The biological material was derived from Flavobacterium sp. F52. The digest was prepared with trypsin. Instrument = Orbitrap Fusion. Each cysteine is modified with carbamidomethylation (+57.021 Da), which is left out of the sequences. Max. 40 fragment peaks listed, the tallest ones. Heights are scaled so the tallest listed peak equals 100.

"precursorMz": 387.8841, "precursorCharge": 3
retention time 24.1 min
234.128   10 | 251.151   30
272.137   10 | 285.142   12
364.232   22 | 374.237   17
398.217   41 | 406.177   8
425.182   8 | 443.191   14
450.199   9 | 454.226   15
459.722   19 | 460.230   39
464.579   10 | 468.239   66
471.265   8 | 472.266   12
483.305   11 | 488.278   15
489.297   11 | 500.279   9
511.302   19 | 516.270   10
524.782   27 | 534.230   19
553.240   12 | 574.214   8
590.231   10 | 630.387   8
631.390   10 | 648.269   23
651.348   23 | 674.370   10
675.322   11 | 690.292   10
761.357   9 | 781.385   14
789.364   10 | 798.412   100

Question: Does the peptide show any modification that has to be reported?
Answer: No reportable modification.

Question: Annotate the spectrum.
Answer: 798.412 is y6, 468.239 is y7^2, 398.217 is int. LHF, 251.151 is int. LH, 524.782 is y8^2, 651.348 is y5, 364.232 is b3, 459.722 is y7-NH3^2, 511.302 is b4, 374.237 is y3, 488.278 is y4, 781.385 is y6-NH3, 553.240 is int. FYNQ, 483.305 is a4, 516.270 is y8-NH3^2, 674.370 is b5, 425.182 is int. FYN, 471.265 is y4-NH3

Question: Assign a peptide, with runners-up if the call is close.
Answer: LLHFYNQVK
Estimated confidence: 0.99